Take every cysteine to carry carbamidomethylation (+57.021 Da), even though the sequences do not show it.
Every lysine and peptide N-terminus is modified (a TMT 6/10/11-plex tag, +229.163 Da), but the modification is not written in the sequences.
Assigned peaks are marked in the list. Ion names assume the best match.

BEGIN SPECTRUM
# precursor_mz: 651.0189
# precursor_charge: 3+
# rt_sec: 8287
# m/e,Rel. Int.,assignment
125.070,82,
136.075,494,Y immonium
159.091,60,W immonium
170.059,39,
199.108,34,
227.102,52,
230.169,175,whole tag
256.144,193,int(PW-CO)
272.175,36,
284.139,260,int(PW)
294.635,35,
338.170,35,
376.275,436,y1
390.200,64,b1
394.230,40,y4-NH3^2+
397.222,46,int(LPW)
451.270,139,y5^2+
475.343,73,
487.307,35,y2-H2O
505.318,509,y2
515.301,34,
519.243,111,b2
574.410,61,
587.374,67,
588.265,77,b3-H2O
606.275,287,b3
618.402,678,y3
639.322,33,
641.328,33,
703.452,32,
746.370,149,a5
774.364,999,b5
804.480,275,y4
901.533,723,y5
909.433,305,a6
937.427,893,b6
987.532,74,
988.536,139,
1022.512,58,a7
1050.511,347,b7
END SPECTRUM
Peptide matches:
- CESPAYLPWLEK (confidence 99%)
Modifications: only the fixed ones | Elemental formula: C85[13C]8H141N17[15N]2O24S | Bond coverage: 10 of 11 | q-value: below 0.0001 | Protein match: D-aspartate oxidase (DDO, A0ABI7VYI5) | Observed mass: 1950.035 Da

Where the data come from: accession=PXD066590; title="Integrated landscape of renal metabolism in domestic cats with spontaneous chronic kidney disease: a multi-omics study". The sample was sourced from Felis catus. The sample: material: kidney medulla. The peptides come from proteins digested with trypsin. Analysis was carried out on Orbitrap Fusion Lumos.